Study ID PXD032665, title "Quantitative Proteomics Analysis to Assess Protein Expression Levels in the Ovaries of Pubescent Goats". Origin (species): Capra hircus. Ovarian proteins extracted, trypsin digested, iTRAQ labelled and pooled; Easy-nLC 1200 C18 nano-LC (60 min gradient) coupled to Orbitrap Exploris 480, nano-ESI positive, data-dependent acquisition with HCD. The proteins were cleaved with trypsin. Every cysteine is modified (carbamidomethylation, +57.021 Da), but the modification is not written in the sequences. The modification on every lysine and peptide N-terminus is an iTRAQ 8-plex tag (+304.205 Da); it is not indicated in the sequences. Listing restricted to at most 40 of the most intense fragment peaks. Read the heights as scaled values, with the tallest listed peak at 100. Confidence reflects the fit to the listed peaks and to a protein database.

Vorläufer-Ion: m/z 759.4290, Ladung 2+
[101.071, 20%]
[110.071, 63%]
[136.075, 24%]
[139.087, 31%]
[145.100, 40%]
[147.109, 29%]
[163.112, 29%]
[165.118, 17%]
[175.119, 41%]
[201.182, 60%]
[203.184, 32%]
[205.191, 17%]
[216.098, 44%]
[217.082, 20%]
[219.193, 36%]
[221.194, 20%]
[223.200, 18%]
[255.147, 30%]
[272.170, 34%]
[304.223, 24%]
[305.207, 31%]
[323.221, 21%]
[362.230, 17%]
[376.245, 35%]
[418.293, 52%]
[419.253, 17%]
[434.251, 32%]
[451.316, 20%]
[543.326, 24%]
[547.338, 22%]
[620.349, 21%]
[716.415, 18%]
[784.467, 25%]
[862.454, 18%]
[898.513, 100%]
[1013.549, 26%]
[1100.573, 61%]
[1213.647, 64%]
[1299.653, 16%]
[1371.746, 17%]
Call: LSN(deam)NQLASLPR (confidence 0.98)
PTMs: deamidation on N3; Chemical formula: C58[13C]7H112N19[15N]O21; Explained intensity: 36%; Backbone bonds with an ion: 8 of 10; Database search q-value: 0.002; Precursor neutral mass: 1516.843 Da
Matched peaks: 101.071 (immonium Q) | 175.119 (y1) | 255.147 (y2-NH3) | 272.170 (y2) | 418.293 (b1) | 543.326 (y5) | 620.349 (b3) | 784.467 (y7) | 862.454 (b5) | 898.513 (y8) | 1013.549 (y9) | 1100.573 (y10)